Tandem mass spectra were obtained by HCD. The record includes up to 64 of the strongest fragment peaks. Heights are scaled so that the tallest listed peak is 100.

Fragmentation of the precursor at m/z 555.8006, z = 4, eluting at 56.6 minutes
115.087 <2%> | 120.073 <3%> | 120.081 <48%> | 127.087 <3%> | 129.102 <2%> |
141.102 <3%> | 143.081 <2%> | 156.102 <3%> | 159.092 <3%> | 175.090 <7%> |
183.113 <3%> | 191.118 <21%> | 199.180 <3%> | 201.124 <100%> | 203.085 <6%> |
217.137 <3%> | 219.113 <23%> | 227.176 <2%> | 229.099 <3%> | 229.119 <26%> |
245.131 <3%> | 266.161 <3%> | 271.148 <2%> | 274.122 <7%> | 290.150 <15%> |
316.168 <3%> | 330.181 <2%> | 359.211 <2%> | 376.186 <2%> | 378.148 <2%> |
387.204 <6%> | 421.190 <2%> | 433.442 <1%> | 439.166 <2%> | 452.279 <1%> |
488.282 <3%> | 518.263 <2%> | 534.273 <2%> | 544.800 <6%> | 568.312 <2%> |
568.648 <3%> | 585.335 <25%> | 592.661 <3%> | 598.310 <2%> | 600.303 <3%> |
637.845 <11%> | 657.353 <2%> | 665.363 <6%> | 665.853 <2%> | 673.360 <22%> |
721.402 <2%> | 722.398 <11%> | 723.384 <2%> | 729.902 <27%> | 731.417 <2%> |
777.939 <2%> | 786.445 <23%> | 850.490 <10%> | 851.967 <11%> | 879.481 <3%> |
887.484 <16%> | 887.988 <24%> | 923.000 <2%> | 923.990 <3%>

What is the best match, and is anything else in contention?
DLFAAMLLAWTHKHPNNLK [confident]

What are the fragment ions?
[(115.09, "int(AA-CO)"), (120.08, "imm. F"), (129.10, "y1-H2O"), (143.08, "int(AA)"), (159.09, "imm. W"), (175.09, "int(AM-CO)"), (191.12, "int(FA-CO)"), (199.18, "int(LL-CO)"), (201.12, "a2"), (203.09, "int(AM)"), (217.14, "int(ML-CO)"), (219.11, "int(FA)"), (227.18, "int(LL)"), (229.12, "b2"), (245.13, "int(ML)"), (266.16, "int(HK)"), (274.12, "int(AAM)"), (290.15, "int(FAA)"), (316.17, "int(AML)"), (376.19, "b3"), (387.20, "int(AAML)"), (421.19, "int(FAAM)"), (488.28, "y4"), (518.26, "b5"), (544.80, "y9 2+"), (568.31, "y14 3+"), (568.65, "y14 3+ isotope"), (585.34, "y5"), (637.85, "y10 2+"), (673.36, "y11 2+"), (722.40, "y6"), (729.90, "y12 2+"), (777.94, "y13-NH3 2+"), (786.45, "y13 2+"), (850.49, "y7"), (851.97, "y14 2+"), (887.48, "y15 2+"), (887.99, "y15 2+ isotope"), (923.00, "y16 2+")]

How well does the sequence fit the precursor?
The calculated m/z is 555.7991, so the error is +2.7 ppm.